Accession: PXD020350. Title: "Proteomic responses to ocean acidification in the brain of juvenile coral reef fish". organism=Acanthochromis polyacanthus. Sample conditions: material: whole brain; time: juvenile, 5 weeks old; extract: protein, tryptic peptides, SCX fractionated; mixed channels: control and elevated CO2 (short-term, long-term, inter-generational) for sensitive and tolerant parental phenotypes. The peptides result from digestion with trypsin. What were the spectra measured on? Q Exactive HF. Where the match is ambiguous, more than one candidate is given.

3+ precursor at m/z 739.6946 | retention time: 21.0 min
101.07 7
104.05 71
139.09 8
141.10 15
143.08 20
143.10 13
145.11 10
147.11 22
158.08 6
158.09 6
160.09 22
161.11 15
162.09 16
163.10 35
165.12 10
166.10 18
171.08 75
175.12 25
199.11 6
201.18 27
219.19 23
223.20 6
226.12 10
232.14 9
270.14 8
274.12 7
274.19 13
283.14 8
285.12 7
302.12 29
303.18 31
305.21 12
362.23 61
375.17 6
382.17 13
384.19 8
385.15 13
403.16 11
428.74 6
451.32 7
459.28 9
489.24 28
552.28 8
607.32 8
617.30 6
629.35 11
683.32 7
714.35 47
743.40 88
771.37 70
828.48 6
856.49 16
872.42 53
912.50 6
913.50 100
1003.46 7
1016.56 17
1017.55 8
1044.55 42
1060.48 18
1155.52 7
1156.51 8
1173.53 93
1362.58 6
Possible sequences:
  (+304.21)-GPP(+15.99)GNIGMP(+15.99)GMTGPQGEAGR - 0.70
  (+304.21)-GPP(+15.99)GNIGMPGM(+15.99)TGPQGEAGR - 0.30
Protein match: Collagen, type I, alpha 2 (A0A3Q1EEQ2); Residues: 853-872; Species: Acanthochromis polyacanthus; Observed mass: 2216.062 Da
Annotation (top candidate):
  101.07 imm(Q)
  104.05 imm(M)
  143.08 int. P(+15.99)G-CO
  158.09 y1-NH3
  171.08 int. P(+15.99)G
  175.12 y1
  226.12 int. PQ
  232.14 y2
  283.14 int. GPQ
  285.12 int. P(+15.99)GN
  302.12 int. GMP(+15.99)
  303.18 y3
  305.21 whole tag
  362.23 b1
  382.17 int. PP(+15.99)GN
  384.19 int. TGPQ
  403.16 int. P(+15.99)GMT
  459.28 b2
  489.24 y5
  552.28 int. PP(+15.99)GNIG
  617.30 y6
  629.35 b4
  714.35 y7
  743.40 b5
  771.37 y8
  856.49 b6
  872.42 y9
  913.50 b7
  1003.46 y10
  1044.55 b8
  1060.48 y11
  1155.52 y12-H2O
  1156.51 y12-NH3
  1173.53 y12